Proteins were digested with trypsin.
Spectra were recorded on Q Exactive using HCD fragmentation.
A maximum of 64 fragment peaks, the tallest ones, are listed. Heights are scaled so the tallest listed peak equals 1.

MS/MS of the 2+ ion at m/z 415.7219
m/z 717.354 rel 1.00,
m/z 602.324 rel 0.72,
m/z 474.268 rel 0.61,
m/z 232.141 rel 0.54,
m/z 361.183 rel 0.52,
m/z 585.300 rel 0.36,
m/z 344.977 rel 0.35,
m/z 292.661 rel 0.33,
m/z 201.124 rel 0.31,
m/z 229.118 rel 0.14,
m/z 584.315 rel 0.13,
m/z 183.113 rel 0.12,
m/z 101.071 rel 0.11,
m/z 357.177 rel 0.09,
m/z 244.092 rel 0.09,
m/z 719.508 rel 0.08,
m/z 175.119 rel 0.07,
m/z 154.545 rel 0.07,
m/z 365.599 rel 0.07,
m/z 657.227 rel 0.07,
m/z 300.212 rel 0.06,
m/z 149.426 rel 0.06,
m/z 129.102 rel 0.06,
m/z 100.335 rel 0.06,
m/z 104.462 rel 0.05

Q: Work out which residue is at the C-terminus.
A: Residue: arginine (R).

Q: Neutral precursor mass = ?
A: That works out to 829.429 Da: (m/z − 1.00728) × 2.

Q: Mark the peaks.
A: y1 +R = 175.119, y2 +G = 232.141, y3 +E = 361.183, y4 +I = 474.268, y5 +Q = 602.324, y6 +D = 717.354, b2 +LD = 229.118, b3 +Q = 357.177, y5-H2O = 584.315, y5-NH3 = 585.300, y5-H2O 2+ = 292.661, a2 = 201.124, int(DQ) = 244.092, imm(Q) = 101.071

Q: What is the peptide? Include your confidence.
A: {"LDQIEGR": "confident"}

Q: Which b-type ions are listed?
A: b2 and b3.

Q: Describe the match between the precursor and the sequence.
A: The error is -0.2 ppm, given a calculated m/z of 415.7220.